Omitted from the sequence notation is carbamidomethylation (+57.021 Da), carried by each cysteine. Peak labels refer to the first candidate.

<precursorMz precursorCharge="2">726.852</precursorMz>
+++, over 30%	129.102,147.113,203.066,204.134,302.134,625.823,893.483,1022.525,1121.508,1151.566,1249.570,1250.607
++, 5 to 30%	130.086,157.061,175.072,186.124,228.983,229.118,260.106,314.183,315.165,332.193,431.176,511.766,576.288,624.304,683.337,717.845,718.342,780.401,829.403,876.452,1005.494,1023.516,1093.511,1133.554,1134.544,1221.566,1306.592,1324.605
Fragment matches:
147.113 → y1
204.134 → y2
332.193 → y3
624.304 → y5
780.401 → y6
893.483 → y7
1022.525 → y8
511.766 → y8^2
1151.566 → y9
576.288 → y9^2
625.823 → y10^2
683.337 → y11^2
203.066 → b2
302.134 → b3
431.176 → b4
829.403 → b7
1121.508 → b9
1249.570 → b10
1306.592 → b11
129.102 → y1-H2O
130.086 → y1-NH3
186.124 → y2-H2O
314.183 → y3-H2O
315.165 → y3-NH3
876.452 → y7-NH3
1005.494 → y8-NH3
1133.554 → y9-H2O
1134.544 → y9-NH3
175.072 → a2
1093.511 → a9
1221.566 → a10
717.845 → precursor-H2O^2
718.342 → precursor-NH3^2
229.118 → internal VE
Proposed peptides: {"SDVEELRYEQGK": "99%"}
Modified residues: none
Explained intensity: 90%
Cleavages seen: 10 of 11
Precursor neutral mass: 1451.689 Da

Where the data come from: Sample conditions: organism: Metallosphaera javensis and Candidatus Micrarchaeota ARM-1; material: whole cells; treatment: co-culture with symbiont ARM-1. Enzyme used for proteolysis: trypsin. Spectra were recorded on Orbitrap Exploris 480 using HCD fragmentation.